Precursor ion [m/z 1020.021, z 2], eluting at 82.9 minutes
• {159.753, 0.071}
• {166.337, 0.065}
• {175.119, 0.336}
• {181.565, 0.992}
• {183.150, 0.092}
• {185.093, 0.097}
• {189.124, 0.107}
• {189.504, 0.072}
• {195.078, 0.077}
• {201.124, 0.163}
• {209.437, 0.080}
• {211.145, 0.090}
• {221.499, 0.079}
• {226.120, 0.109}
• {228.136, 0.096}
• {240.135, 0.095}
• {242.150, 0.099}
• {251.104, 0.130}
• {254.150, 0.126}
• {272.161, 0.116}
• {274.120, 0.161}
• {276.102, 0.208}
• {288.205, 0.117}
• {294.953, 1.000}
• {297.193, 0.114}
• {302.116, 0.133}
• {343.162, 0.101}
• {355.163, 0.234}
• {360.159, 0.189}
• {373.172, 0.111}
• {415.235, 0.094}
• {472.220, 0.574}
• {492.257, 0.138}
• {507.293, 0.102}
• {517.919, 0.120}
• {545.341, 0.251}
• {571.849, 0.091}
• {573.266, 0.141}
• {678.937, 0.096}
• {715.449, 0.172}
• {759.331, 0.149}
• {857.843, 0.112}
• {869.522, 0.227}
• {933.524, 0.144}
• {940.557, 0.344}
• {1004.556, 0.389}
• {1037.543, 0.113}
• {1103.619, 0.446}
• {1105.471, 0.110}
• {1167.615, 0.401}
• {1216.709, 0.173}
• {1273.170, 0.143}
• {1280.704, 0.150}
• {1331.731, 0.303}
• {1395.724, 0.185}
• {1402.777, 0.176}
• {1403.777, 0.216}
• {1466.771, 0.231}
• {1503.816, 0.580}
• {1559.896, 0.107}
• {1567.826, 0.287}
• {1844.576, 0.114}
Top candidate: DWK[+42.0106]TADLYAAM[+15.9949]GLSK[+42.0106]LR (confidence 90%)
Modified residues: acetylation on K3, oxidation on M11 and acetylation on K15 | Monoisotopic mass: 2038.0194 Da | Cleavages seen: 12 of 16 | Source protein: Zuotin (ZUO1, P32527) | Residues: 92-108 | Measured neutral mass: 2038.027 Da | Order not fixed by the main ion series: D1-W2, A10-M11, G12-L13, S14-K15
Assigned peaks: 1503.816 y14-CH4SO | 472.220 b3 | 1103.619 y10-CH4SO | 1167.615 y10 | 1004.556 y9 | 940.557 y9-CH4SO | 175.119 y1 | 1331.731 y12-CH4SO | 1567.826 y14 | 545.341 y4 | 1466.771 y13 | 869.522 y8-CH4SO | 1403.777 y13-CH4SO iso1 | 276.102 internal AM[+15.9949]G | 1395.724 y12 | 1402.777 y13-CH4SO | 1216.709 y11-CH4SO | 715.449 y6 | 274.120 a2 | 1280.704 y11 | 759.331 b6 | 933.524 y8 | 573.266 b4 | 302.116 b2 | 288.205 y2

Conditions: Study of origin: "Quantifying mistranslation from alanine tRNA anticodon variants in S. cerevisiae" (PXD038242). Species of origin: Saccharomyces cerevisiae. The sample: material: cells; medium: medium lacking leucine and uracil. enzyme=trypsin. Setup: Orbitrap Eclipse, HCD.